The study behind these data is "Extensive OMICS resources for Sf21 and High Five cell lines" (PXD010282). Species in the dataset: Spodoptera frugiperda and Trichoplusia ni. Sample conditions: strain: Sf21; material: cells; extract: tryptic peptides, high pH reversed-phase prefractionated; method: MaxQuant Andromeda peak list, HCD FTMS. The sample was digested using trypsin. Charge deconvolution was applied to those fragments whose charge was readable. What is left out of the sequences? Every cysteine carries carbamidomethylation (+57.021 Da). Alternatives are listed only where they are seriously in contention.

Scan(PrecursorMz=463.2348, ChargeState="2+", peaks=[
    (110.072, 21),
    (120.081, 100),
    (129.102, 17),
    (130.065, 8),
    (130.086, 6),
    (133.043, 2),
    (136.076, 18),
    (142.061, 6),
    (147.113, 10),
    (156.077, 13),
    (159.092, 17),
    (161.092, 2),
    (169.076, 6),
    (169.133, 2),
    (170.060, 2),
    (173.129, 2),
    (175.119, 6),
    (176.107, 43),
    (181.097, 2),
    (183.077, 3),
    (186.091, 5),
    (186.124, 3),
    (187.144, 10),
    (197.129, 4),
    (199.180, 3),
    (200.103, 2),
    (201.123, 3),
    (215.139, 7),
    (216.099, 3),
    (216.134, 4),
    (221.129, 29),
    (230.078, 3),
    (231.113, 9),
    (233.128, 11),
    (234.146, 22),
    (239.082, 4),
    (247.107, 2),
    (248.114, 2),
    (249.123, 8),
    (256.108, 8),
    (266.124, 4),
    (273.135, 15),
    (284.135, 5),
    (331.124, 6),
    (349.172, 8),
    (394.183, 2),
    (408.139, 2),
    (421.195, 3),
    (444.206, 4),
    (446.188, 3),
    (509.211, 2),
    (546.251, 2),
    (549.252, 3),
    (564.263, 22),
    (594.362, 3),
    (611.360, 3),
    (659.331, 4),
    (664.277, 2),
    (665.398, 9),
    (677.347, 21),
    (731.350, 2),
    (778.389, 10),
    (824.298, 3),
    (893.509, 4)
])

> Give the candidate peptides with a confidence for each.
{"FTLTNDSK": 0.99}

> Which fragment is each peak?
Imm-F 120.081, a2 221.129, y5 564.263, y2 234.146, y6 677.347, y1-H2O 129.102, int(TL-CO) 187.144, y1 147.113, y7 778.389, b2-H2O 231.113, y3 349.172, b2 249.123, int(TL) 215.139, y1-NH3 130.086, int(TND) 331.124, y6-H2O 659.331, y2-H2O 216.134, int(LTND) 444.206, int(TL-H2O) 197.129, y4-NH3 446.188, int(ND) 230.078, int(TN) 216.099, y5-H2O 546.251

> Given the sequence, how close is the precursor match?
Theoretical m/z = 463.2349, thus error = -0.2 ppm.

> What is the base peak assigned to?
The peak at m/z 120.081 is assigned to Imm-F, which represents the immonium ion of phenylalanine.